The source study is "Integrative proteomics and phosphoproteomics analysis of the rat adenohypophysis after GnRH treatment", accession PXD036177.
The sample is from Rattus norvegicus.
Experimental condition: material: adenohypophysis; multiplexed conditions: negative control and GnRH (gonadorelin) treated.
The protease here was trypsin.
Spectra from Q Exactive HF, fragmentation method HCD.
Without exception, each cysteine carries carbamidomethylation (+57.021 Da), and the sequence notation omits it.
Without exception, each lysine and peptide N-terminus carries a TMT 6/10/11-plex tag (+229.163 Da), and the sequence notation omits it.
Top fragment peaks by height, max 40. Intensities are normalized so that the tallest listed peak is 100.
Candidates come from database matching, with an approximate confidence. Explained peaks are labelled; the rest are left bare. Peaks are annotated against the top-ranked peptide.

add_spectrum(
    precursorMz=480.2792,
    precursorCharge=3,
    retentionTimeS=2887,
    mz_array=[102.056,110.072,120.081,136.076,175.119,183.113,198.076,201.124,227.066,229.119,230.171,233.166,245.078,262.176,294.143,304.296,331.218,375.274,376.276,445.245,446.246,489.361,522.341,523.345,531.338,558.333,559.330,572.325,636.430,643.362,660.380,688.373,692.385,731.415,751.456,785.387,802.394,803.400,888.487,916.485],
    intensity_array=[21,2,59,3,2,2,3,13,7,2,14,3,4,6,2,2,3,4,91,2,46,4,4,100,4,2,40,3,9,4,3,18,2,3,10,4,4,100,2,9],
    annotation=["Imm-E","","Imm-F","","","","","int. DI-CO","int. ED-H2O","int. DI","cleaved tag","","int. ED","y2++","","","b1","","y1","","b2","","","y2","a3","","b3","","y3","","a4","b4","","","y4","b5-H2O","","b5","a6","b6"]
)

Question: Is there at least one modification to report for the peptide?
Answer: No, none.

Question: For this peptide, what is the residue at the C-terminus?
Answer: Lysine, i.e. K.

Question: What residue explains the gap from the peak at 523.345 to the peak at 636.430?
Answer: They sit 113.085 apart, and that matches leucine or isoleucine (L/I) (residue mass 113.084).

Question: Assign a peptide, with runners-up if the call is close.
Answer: TDIEDLFK, 0.99

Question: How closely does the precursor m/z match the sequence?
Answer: Theoretical m/z 480.2780; mass error +2.6 ppm.

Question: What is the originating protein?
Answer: 1-phosphatidylinositol 4,5-bisphosphate phosphodiesterase beta-4 (Plcb4, Q9QW07), residues 220 to 227; number of other genes with the same peptide: 1.